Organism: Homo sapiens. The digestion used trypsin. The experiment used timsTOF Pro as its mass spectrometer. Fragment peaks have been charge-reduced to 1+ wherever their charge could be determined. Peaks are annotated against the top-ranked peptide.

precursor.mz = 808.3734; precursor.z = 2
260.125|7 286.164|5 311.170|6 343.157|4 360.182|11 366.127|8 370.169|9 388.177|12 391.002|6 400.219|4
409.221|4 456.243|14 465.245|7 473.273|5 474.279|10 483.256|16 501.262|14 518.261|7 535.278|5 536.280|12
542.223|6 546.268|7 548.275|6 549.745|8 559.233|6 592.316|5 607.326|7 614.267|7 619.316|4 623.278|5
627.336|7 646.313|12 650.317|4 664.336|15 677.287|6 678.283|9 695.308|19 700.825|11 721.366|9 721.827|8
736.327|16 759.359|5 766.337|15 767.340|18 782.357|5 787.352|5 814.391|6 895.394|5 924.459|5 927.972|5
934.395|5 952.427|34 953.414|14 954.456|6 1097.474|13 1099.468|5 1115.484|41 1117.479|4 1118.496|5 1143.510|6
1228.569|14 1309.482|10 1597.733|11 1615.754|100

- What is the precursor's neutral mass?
  With 1.00728 as the proton mass, (m/z − 1.00728) × 2 = 1614.732 Da.

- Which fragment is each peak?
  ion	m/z
internal STA	260.125
b5-H2O	370.169
b5	388.177
a6	473.273
b6-H2O	483.256
b6	501.262
y5	535.278
b7-H2O	646.313
y11++	650.317
b7	664.336
y6-NH3	678.283
y6	695.308
y12++	700.825
y7	766.337
y8	952.427
y9	1115.484
y10	1228.569
precursor	1615.754

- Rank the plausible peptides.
  1. AGSTALYWAC[Carbamidomethyl]HGGHK, 99%

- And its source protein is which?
  Osteoclast-stimulating factor 1 (OSTF1, Q92882), residues 105 to 119.

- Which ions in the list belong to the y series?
  y5, y6, y7, y8, y9, y10, y11 and y12.

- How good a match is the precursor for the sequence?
  Error -2.4 ppm vs. calculated m/z 808.3753.